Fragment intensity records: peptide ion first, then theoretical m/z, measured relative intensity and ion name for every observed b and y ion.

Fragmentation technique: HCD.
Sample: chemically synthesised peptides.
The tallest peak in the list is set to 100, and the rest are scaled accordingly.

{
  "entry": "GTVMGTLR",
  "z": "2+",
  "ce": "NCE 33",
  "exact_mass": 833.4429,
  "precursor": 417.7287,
  "peak_list": [[159.076, 13, "b2"], [175.119, 42, "y1"], [258.145, 8, "b3"], [288.203, 5, "y2"], [289.160, 1, "y5^2"], [389.185, 1, "b4"], [389.218, 1, "y7^2"], [389.251, 5, "y3"], [446.272, 78, "y4"], [577.313, 100, "y5"], [676.381, 36, "y6"]]
}

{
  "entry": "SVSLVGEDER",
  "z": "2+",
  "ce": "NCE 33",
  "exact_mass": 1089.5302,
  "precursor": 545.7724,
  "peak_list": [[175.119, 30, "y1"], [187.108, 32, "b2"], [274.140, 18, "b3"], [303.130, 1, "y5^2"], [304.162, 43, "y2"], [352.664, 2, "y6^2"], [387.224, 6, "b4"], [419.188, 6, "y3"], [548.231, 4, "y4"], [605.253, 81, "y5"], [672.356, 2, "b7"], [704.321, 67, "y6"], [817.405, 20, "y7"], [904.437, 100, "y8"]]
}

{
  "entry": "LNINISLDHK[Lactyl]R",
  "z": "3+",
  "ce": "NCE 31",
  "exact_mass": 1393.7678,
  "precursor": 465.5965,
  "peak_list": [[175.119, 31, "y1"], [228.134, 100, "b2"], [256.651, 3, "y3^2"], [341.218, 6, "b3"], [370.706, 3, "y5^2"], [375.235, 7, "y2"], [414.222, 37, "y6^2"], [455.261, 4, "b4"], [470.764, 18, "y7^2"], [512.294, 23, "y3"], [527.786, 22, "y8^2"], [568.345, 1, "b5"], [584.328, 25, "y9^2"], [610.835, 1, "b10^2"], [627.321, 27, "y4"], [641.349, 17, "y10^2"], [655.377, 1, "b6"], [740.405, 19, "y5"], [827.437, 49, "y6"], [940.521, 11, "y7"], [1054.564, 13, "y8"], [1167.648, 1, "y9"]]
}

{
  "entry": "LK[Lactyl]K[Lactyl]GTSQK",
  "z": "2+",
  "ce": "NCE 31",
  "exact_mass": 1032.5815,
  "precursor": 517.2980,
  "peak_list": [[147.113, 20, "y1"], [275.171, 6, "y2"], [314.207, 43, "b2"], [336.700, 1, "b5^2"], [360.698, 3, "y6^2"], [362.203, 11, "y3"], [460.756, 28, "y7^2"], [463.251, 10, "y4"], [514.324, 13, "b3"], [520.273, 44, "y5"], [672.393, 1, "b5"], [720.389, 100, "y6"], [759.425, 1, "b6"], [887.483, 2, "b7"], [920.505, 25, "y7"]]
}

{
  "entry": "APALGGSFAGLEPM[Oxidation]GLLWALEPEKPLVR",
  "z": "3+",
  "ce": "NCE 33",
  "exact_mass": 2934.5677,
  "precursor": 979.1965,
  "peak_list": [[169.097, 48, "b2"], [175.119, 100, "y1"], [240.134, 35, "b3"], [371.235, 23, "y6^2"], [467.261, 19, "b6"], [484.324, 35, "y4"], [612.419, 23, "y5"], [838.515, 68, "y7"], [967.557, 27, "y8"], [1071.547, 26, "b12"], [1151.678, 44, "y10"], [1337.758, 28, "y11"]]
}